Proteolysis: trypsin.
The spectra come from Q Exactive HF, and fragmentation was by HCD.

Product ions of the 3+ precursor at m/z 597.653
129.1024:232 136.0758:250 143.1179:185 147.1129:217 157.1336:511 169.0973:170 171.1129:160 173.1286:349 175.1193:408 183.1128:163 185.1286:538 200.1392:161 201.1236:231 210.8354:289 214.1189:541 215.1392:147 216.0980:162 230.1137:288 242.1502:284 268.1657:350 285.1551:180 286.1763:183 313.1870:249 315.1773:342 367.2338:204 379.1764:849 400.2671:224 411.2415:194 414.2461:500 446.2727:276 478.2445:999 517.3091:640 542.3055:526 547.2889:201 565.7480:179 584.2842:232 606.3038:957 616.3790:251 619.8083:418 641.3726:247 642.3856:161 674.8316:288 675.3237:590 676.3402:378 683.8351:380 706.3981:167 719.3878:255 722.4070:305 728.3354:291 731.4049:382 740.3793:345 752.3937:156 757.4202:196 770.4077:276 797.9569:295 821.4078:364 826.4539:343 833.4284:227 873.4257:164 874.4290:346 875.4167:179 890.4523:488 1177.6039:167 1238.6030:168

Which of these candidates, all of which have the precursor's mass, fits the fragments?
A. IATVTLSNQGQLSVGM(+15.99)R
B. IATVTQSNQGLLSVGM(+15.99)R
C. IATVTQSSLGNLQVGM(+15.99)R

IATVTQSSLGNLQVGM(+15.99)R, option C. Matching b and y ions: 5 for A, 6 for B and 10 for C.

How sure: very strong
Ions assigned: 478.2445 -> y4, 606.3038 -> y5, 379.1764 -> y3, 185.1286 -> b2, 542.3055 -> y5-64, 157.1336 -> a2, 414.2461 -> y4-64, 890.4523 -> y8, 175.1193 -> y1, 268.1657 -> b3-18, 826.4539 -> y8-64, 315.1773 -> y3-64, 770.4077 -> b8-18, 719.3878 -> y6, 833.4284 -> y7, 367.2338 -> b4-18, 286.1763 -> b3, 285.1551 -> LGN internal, 1177.6039 -> y11, 873.4257 -> y8-17